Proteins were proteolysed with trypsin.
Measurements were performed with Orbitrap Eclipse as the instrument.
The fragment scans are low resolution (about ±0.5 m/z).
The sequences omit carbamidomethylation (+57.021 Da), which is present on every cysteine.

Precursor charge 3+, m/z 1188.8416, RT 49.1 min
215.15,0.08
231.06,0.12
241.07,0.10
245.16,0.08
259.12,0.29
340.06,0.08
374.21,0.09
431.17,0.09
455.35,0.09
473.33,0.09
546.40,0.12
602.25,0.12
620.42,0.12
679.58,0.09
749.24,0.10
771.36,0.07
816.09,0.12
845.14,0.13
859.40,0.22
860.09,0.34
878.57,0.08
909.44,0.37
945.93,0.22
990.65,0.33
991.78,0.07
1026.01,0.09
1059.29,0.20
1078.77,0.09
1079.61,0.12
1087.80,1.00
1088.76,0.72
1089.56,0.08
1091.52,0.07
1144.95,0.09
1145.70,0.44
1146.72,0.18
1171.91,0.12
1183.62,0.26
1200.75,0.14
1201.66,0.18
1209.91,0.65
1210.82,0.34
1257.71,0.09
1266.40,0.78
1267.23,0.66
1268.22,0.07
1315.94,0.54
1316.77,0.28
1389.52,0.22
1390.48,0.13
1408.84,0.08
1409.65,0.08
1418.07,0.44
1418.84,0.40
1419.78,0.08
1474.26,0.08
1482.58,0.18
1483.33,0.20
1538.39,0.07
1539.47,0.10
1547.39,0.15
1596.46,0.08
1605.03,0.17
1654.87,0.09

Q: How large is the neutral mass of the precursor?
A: Subtract 1.00728 from the m/z and multiply the result by 3: 3563.503 Da.

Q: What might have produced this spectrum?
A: EEVDEEGFVIEDGHYVSGSEHEGREESTCPR
Confidence: 0.99

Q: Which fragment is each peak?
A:
231.06  a2
241.07  b2-H2O
259.12  b2
340.06  b3-H2O
473.33  b4
546.40  y9^2+
602.25  b5
620.42  y5
679.58  y11^2+
749.24  y6
771.36  b7-NH3
816.09  y14^2+
859.40  y15^2+
878.57  y7
990.65  y17^2+
1059.29  y18^2+
1087.80  y19^2+
1091.52  y9
1144.95  y20^2+
1209.91  y21^2+
1266.40  y22^2+ or b23^2+
1315.94  y23^2+
1389.52  y24^2+
1418.07  y25^2+
1482.58  y26^2+

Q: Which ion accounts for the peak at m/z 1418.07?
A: Identity of m/z 1418.07: y25^2+ - the last 25 residues (GFVIEDGHYVSGSEHEGREESTCPR), charge 2+.

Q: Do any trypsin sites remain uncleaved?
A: The enzyme failed to cut after R24, giving a count of 1.

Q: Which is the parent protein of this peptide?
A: Transmembrane protein (TGME49_311230, A0A125YPQ0), residues 3962 to 3992.